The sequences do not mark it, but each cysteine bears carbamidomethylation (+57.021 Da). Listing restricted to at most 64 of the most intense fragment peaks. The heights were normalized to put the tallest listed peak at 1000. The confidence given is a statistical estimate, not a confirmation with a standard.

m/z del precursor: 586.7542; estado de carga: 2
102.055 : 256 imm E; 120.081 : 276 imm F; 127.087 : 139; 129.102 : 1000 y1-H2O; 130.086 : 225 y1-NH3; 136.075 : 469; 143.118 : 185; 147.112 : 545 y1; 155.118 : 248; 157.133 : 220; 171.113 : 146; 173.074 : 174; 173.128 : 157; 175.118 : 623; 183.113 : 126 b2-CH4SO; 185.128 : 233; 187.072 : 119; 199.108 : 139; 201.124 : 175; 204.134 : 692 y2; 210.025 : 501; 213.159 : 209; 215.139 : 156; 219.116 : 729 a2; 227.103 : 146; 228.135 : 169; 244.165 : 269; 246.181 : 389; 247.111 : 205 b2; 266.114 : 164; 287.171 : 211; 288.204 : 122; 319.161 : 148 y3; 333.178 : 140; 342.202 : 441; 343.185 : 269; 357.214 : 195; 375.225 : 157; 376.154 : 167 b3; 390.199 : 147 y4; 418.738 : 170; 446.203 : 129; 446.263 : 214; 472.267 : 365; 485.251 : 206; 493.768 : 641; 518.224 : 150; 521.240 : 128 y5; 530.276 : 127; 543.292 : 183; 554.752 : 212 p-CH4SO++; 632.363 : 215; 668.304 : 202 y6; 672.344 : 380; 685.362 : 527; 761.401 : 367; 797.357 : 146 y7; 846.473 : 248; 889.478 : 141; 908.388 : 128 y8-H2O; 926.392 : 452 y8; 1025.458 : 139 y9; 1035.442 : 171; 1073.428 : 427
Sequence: M(ox)VEEFMADGK
Reliability: almost certain
Modified residues: oxidation on M1
Elemental formula: C49H77N11O18S2
Calculated mass: 1171.4889 Da
Precursor error: +4.2 ppm
Intensity explained: 35%
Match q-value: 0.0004
Precursor neutral mass: 1171.494 Da
Order not fixed by the main ion series: none

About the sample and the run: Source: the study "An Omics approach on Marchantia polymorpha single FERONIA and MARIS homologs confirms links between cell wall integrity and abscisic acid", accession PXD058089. Biological source: Marchantia polymorpha. Experimental condition: run type: fraction series; material: thallus with rhizoids; pooled conditions: Tak-1, Tak-2, Mpfer-1, Mpmri-1; extract: strong cation exchange fractionation; fraction: SCX fraction 5. Cleaved with trypsin. Peptides were fragmented with HCD and the spectra were recorded on Q Exactive Plus.